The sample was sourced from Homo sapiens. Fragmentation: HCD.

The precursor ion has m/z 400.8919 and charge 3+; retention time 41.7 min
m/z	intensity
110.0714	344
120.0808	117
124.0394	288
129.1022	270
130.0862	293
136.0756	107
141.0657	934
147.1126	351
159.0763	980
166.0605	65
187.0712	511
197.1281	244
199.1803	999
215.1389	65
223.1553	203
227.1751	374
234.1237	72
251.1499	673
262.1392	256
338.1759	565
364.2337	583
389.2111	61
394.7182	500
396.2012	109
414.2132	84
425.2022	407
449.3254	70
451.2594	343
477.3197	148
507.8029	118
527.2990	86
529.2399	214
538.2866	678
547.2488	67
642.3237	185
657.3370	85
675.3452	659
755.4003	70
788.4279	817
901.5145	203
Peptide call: GEIILHLYDK
ID confidence: confident
Also possible: none in contention
Modified residues: none
Elemental formula: C56H89N13O16
Monoisotopic mass: 1199.6550 Da
Cleavages seen: 8 of 9
Protein match: Asparagine synthetase [glutamine-hydrolyzing] (ASNS, P08243)
Position in protein: 98-107
Species: Homo sapiens
Precursor neutral mass: 1199.654 Da
Order not shown by the fragments: G1-E2
Peak labels: 110.0714 -> imm(H); 129.1022 -> y1-H2O; 130.0862 -> y1-NH3; 136.0756 -> imm(Y); 147.1126 -> y1; 159.0763 -> a2; 187.0712 -> b2; 199.1803 -> II-CO internal; 223.1553 -> LH-CO internal; 227.1751 -> II internal; 251.1499 -> LH internal; 262.1392 -> y2; 338.1759 -> y5^2; 364.2337 -> ILH internal; 394.7182 -> y6^2; 414.2132 -> HLY internal; 425.2022 -> y3; 451.2594 -> y7^2; 477.3197 -> IILH internal; 507.8029 -> y8^2; 527.2990 -> LHLY internal; 529.2399 -> HLYD internal; 538.2866 -> y4; 657.3370 -> y5-H2O; 675.3452 -> y5; 788.4279 -> y6; 901.5145 -> y7